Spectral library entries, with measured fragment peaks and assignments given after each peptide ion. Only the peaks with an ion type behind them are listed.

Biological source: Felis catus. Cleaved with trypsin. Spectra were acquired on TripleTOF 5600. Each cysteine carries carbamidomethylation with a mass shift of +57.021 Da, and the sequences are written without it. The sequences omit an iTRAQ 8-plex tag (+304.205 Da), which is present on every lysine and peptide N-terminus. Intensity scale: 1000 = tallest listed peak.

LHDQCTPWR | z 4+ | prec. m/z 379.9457
101.070;62 = immonium Q,
110.071;659 = immonium H,
159.094;204 = immonium W,
175.121;528 = y1,
244.092;68 = internal DQ,
253.094;292 = internal HD,
305.213;285 = tag ion,
344.172;177 = y2-NH3,
361.205;246 = y2,
418.295;1000 = b1,
441.225;74 = y3-NH3,
458.253;604 = y3,
527.362;54 = a2,
555.352;155 = b2,
670.377;370 = b3,
798.429;79 = b4
Conf.: firm, 99%

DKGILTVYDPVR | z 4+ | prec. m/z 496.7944
136.076;368 = immonium Y,
169.134;118 = internal PV-CO,
175.120;291 = y1,
197.128;110 = internal PV,
257.159;61 = y2-NH3,
274.191;47 = y2,
305.212;107 = tag ion,
353.232;47 = y3-H2O,
354.213;182 = y3-NH3,
371.242;1000 = y3,
420.241;226 = b1,
426.773;104 = b2++,
455.283;340 = b3++,
486.269;87 = y4,
511.824;131 = b4++,
649.334;217 = y5,
748.402;95 = y6,
849.452;87 = y7
Conf.: firm, 99%

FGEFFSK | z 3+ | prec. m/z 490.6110
102.055;27 = immonium E,
187.071;53 = internal GE,
305.211;166 = tag ion,
424.284;116 = a1,
451.317;324 = y1,
452.279;338 = b1,
481.305;43 = a2,
509.300;406 = b2,
538.350;542 = y2,
610.347;382 = a3,
638.343;1000 = b3,
667.410;22 = y3-H2O,
685.418;102 = y3,
757.415;168 = a4,
785.400;138 = b4
Conf.: firm, 99%

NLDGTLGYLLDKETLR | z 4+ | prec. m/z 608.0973
136.076;1000 = immonium Y,
175.120;769 = y1,
288.204;307 = y2,
389.244;269 = y3,
419.263;696 = b1,
518.287;231 = y4,
532.335;318 = b2,
704.381;665 = b4,
787.432;269 = b5-H2O,
805.432;550 = b5,
950.596;423 = y5,
975.550;231 = b7
Conf.: firm, 99%